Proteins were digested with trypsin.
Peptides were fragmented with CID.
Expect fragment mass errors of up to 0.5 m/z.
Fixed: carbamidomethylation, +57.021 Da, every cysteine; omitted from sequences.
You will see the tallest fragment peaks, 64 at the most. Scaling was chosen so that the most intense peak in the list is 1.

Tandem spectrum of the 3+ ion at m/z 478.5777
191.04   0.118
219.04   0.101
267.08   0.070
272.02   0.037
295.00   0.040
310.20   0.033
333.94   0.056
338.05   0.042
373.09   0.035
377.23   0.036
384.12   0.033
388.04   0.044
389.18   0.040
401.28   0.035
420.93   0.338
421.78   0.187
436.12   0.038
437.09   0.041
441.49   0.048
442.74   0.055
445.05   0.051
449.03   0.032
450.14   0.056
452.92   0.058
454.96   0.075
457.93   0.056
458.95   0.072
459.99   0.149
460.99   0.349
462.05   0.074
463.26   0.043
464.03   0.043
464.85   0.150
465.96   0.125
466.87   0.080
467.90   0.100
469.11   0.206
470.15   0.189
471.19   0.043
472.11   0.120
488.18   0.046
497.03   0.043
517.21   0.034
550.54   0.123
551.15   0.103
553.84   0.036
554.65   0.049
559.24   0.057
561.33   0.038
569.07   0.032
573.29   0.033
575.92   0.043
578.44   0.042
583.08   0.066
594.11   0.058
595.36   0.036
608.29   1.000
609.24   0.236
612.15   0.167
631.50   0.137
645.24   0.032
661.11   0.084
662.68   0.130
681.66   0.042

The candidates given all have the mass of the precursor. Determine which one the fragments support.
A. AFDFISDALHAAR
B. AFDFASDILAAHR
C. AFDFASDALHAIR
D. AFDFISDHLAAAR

D (AFDFISDHLAAAR). b and y ions with a match: 9 for A, 6 for B, 8 for C and 11 for D.

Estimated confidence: 0.95
Peak identities: 191.04 is a2 | 219.04 is b2 | 420.93 is y8 2+ | 551.15 is y10 2+ | 608.29 is y11 2+